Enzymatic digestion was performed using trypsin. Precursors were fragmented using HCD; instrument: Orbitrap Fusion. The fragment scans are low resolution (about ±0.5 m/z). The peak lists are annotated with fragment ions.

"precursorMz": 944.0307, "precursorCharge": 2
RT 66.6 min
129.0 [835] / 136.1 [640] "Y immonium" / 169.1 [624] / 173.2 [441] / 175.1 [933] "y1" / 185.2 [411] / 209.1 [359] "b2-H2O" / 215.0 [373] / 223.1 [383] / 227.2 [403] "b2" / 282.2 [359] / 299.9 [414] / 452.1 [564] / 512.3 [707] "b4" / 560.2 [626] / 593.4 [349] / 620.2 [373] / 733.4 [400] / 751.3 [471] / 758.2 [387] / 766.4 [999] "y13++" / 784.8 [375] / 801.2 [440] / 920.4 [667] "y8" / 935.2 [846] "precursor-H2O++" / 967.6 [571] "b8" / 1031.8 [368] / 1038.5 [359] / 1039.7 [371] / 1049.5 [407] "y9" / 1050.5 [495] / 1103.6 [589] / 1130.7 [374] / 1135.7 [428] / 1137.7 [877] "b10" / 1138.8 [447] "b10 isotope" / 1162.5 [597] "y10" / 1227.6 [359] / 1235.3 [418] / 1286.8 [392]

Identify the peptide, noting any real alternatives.
LIERNVIEVAPLAYMR
Confidence in the match: almost certain
Next best: none found